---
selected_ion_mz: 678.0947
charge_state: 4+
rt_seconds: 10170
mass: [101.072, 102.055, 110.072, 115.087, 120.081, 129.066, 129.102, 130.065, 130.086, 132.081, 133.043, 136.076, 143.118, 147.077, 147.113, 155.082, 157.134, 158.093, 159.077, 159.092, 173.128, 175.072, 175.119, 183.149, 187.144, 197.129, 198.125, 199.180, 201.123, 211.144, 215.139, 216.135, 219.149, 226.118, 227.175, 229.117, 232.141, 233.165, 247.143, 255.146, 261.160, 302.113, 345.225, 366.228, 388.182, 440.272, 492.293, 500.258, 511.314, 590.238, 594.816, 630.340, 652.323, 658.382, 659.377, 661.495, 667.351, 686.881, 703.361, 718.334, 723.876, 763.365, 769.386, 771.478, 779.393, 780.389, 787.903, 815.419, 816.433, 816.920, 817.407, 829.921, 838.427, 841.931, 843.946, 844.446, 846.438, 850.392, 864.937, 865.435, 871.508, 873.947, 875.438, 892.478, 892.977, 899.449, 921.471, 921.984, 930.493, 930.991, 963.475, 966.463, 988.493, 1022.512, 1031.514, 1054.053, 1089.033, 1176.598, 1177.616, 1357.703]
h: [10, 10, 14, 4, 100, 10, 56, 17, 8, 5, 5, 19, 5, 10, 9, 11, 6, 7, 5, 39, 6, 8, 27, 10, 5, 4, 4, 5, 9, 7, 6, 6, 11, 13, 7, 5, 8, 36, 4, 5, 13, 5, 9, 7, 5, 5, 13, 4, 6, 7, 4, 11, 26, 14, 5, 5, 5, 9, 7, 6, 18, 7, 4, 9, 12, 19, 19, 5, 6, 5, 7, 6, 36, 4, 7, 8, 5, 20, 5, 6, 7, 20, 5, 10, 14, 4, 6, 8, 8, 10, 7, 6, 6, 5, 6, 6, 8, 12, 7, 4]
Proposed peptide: LFGSKDSDLATQNRPLWQC[Carbamidomethyl]FLGR
Est. probability: 99%
Runners-up: none in contention
Chemical formula: C120H185N35O35S | Error: +0.1 ppm | Cleavages seen: 16 of 22 | Residues the ladder does not order: L1-F2, G3-K5, S7-D8, N13-R14, P15-L16
Fragment assignments: 101.07 is imm(Q); 120.08 is imm(F); 133.04 is imm(C(cam)); 158.09 is y1-NH3; 159.09 is imm(W); 175.12 is y1; 183.15 is internal PL-CO; 198.13 is internal SK-H2O; 201.12 is internal DL-CO; 211.14 is internal PL; 216.14 is internal SK; 229.12 is internal DL; 232.14 is y2; 233.17 is a2; 261.16 is b2; 345.23 is y3; 388.18 is internal GSKD; 492.29 is y4; 500.26 is internal TQNR; 652.32 is y5; 718.33 is b7-NH3; 723.88 is y11^2; 779.39 is y12-NH3^2; 780.39 is y6; 787.90 is y12^2; 829.92 is y13-NH3^2; 838.43 is y13^2; 850.39 is b8; 864.94 is y14-H2O^2; 865.44 is y14-NH3^2; 873.95 is y14^2; 921.98 is y15-NH3^2; 930.49 is y15^2; 930.99 is y15^2 isotope; 963.48 is b9; 966.46 is y7; 1022.51 is y17-H2O^2; 1031.51 is y17^2; 1089.03 is y18^2; 1176.60 is y9

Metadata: Biological source: Homo sapiens. Recorded for this sample: material: peripheral blood mononuclear cells; treatment: untreated control; extract: nuclear proteins; method: Q Exactive LC-MS/MS. Digestion of the proteins employed trypsin. Dissociation method: HCD.